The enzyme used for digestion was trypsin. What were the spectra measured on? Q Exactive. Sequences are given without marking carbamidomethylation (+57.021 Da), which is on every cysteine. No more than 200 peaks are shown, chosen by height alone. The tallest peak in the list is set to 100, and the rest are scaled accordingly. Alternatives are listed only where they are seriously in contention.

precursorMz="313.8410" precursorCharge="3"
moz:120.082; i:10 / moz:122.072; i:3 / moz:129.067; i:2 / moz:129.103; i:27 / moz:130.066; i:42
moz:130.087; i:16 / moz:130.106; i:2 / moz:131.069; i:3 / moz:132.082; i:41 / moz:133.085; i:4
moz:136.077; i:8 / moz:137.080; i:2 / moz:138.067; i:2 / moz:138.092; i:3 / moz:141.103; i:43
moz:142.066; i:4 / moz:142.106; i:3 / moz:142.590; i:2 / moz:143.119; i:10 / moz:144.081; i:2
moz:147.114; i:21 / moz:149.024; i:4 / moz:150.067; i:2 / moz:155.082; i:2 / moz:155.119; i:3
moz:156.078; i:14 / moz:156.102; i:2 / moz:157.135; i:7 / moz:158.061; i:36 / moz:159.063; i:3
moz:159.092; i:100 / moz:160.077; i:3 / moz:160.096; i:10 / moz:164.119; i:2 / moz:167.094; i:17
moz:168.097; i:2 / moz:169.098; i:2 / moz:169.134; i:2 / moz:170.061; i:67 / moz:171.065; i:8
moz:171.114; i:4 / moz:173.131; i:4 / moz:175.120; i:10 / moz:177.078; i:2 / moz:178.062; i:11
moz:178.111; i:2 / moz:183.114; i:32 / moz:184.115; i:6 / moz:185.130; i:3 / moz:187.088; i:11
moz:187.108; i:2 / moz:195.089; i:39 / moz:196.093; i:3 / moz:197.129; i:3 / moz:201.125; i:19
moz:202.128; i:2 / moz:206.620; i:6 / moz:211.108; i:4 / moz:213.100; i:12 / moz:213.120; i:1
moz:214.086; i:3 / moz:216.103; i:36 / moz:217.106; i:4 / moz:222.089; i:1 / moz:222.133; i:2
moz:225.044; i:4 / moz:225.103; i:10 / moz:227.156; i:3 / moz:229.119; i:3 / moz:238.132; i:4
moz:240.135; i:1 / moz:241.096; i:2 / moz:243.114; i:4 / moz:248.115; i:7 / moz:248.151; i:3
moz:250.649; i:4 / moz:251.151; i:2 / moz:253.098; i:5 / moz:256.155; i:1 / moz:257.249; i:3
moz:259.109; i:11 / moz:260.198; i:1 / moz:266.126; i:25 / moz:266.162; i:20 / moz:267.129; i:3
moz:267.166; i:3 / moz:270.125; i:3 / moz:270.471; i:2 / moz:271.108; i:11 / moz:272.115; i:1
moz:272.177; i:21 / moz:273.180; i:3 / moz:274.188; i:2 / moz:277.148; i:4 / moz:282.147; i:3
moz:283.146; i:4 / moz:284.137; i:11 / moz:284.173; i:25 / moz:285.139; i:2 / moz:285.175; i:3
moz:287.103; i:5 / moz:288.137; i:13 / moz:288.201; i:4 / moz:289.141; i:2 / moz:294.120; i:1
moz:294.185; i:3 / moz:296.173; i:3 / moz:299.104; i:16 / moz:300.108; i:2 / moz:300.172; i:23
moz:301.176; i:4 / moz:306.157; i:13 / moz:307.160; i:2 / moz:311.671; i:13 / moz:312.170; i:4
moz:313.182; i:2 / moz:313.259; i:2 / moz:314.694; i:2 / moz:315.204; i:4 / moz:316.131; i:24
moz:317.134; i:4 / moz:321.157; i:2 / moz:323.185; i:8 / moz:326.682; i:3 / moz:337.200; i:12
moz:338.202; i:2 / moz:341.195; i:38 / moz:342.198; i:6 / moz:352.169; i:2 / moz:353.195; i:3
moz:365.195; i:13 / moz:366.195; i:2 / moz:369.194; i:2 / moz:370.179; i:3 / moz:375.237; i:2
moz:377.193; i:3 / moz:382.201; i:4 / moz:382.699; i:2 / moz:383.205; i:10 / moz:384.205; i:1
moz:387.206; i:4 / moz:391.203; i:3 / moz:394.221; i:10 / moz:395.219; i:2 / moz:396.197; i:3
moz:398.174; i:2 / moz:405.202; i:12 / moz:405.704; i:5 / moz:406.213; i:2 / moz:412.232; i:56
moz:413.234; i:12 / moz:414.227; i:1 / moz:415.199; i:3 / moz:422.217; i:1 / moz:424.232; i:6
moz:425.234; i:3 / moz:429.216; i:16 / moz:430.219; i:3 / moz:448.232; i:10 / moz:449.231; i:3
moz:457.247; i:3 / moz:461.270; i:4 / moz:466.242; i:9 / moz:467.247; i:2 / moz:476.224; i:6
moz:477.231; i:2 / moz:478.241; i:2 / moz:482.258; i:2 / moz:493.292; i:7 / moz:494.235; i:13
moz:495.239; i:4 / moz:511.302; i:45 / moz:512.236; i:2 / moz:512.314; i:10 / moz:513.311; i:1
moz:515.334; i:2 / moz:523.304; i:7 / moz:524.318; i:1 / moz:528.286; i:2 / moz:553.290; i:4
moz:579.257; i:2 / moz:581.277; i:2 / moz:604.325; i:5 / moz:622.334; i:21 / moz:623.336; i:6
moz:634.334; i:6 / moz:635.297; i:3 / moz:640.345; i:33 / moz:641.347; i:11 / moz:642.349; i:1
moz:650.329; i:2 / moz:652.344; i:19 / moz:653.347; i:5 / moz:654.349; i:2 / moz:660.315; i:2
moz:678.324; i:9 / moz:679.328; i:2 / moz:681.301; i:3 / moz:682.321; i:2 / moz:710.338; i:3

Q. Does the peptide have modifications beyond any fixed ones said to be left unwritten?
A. No modifications to list.

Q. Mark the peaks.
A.
147.114: y1+ +K
284.173: y2+ +H
142.590: y2++
341.195: y3+ +G
412.232: y4+ +A
206.620: y4++
511.302: y5+ +V
256.155: y5++
640.345: y6+ +E
300.172: b2+ +IW
429.216: b3+ +E
528.286: b4+ +V
129.103: y1-H2O+
130.087: y1-NH3+
266.162: y2-H2O+
323.185: y3-H2O+
394.221: y4-H2O+
622.334: y6-H2O+
311.671: y6-H2O++
405.202: y7-NH3++
272.177: a2+
266.126: int(AGH)
365.195: int(VAGH)
415.199: int(WEV)
159.092: immonium W
130.106: y1-H2O+ iso1
160.096: immonium W iso1
267.129: int(AGH) iso1
267.166: y2-H2O+ iso1
273.180: a2+ iso1
285.175: y2+ iso1
301.176: b2+ iso1
312.170: y6-H2O++ iso1
342.198: y3+ iso1
366.195: int(VAGH) iso1
405.704: y7-NH3++ iso1
413.234: y4+ iso1
430.219: b3+ iso1
623.336: y6-H2O+ iso1
641.347: y6+ iso1
642.349: y6+ iso2

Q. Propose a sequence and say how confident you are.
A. IWEVAGHK
Estimated confidence: 0.98
Lower-ranked matches: -

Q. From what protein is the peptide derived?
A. Aldose 1-epimerase (At3g17940, A0A384KAZ8), residues 108 to 115.